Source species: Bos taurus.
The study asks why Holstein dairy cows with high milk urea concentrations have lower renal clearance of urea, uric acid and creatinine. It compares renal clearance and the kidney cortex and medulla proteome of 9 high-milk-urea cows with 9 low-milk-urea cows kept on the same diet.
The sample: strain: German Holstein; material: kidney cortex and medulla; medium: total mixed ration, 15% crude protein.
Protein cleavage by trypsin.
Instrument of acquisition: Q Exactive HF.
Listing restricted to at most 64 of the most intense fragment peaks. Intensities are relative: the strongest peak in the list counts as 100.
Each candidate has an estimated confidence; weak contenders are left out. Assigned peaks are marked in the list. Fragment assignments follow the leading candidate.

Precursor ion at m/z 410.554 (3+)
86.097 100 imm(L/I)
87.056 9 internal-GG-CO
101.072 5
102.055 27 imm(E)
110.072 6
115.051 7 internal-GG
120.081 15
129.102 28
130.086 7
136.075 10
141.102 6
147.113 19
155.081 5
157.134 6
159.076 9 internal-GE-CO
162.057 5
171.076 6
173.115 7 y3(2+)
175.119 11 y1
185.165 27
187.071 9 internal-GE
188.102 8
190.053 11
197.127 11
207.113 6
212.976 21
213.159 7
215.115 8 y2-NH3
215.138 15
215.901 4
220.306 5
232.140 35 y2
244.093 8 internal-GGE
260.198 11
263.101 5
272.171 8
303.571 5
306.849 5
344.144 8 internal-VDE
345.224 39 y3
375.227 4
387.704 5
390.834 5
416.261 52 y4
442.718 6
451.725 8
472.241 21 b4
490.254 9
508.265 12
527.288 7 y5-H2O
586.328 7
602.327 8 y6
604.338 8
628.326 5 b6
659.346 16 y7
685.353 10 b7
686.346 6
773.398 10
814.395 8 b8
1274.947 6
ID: KVDEVGGEALGR
Confidence: 0.99
Close rivals: none in contention
Theoretical neutral mass: 1228.6412 Da
Intensity explained: 53%
Precursor neutral mass: 1228.640 Da
Termini: one end was not made by the enzyme
Residues the ladder does not order: K1-E4